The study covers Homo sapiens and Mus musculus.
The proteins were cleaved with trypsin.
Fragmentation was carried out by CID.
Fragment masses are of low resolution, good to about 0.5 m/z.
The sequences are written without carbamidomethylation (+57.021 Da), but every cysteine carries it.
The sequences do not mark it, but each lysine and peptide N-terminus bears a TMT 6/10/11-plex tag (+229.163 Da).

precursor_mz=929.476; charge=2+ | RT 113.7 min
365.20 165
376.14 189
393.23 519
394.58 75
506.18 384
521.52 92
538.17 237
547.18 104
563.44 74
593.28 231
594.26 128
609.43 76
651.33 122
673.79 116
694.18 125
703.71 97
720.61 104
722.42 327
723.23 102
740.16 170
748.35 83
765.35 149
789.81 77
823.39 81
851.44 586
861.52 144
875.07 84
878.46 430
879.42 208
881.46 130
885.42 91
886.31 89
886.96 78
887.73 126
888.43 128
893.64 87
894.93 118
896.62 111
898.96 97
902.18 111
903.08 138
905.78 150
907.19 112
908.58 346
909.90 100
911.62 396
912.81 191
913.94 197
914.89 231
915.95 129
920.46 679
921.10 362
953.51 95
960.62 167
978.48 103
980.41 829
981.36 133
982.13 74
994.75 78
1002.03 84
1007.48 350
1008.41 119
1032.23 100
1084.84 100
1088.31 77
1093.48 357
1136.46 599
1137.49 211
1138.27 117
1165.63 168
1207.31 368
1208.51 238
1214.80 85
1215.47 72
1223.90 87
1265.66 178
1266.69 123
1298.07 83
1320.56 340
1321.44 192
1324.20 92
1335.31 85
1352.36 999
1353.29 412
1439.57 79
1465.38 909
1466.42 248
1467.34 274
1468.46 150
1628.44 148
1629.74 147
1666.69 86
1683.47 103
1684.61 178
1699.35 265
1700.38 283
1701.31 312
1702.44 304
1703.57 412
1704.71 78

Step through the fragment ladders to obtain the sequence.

The precursor is at m/z 929.476, its charge is 2+, and its neutral mass is 1856.937 Da.

Start at 19.018 (water plus a proton) and follow the y series from the C-terminus:
y ion 538.17: +519.15 = a gap of unknown composition
y ion 651.33: +113.16 = L/I
y ion 765.35: +114.02 = N
y ion 878.46: +113.11 = L/I
y ion 1007.48: +129.02 = E
y ion 1136.46: +128.98 = E
y ion 1265.66: +129.20 = E
y ion 1352.36: +86.70 = S
y ion 1465.38: +113.02 = L/I
Final y -> MH+: 392.56 = Y with the terminal +229.16

Take a proton (1.007) as the start and read the b series from the N-terminus:
b1 393.23: +392.22 = Y with the terminal +229.16
b2 506.18: +112.95 = L/I
b3 593.28: +87.10 = S
b4 722.42: +129.14 = E
b5 851.44: +129.02 = E
b6 980.41: +128.97 = E
b7 1093.48: +113.07 = L/I
b8 1207.31: +113.83 = N
b9 1320.56: +113.25 = L/I
End of the b ladder to MH+ - H2O: 519.37 = a gap of unknown composition

Reading, N- to C-terminus: YLSEEELNL{519.15} (unresolved stretches are given as masses). L = Leu or Ile.

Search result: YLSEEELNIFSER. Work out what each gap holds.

The gap of 519.15 is FSER, calculated 519.244.
Peptide mass: 1856.936 Da (calculated).

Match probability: 99%
Fragment annotation: 365.20 = a1, 393.23 = b1, 506.18 = b2, 538.17 = y4, 593.28 = b3, 651.33 = y5, 694.18 = a4, 722.42 = b4, 723.23 = b4 iso1, 748.35 = y6-NH3, 765.35 = y6, 823.39 = a5, 851.44 = b5, 878.46 = y7, 879.42 = y7 iso1, 920.46 = p-H2O²⁺, 980.41 = b6, 981.36 = b6 iso1, 1007.48 = y8, 1008.41 = y8 iso1, 1093.48 = b7, 1136.46 = y9, 1137.49 = y9 iso1, 1207.31 = b8, 1265.66 = y10, 1266.69 = y10 iso1, 1320.56 = b9, 1321.44 = b9 iso1, 1352.36 = y11, 1353.29 = y11 iso1, 1439.57 = a10, 1465.38 = y12, 1466.42 = y12 iso1, 1666.69 = b12-NH3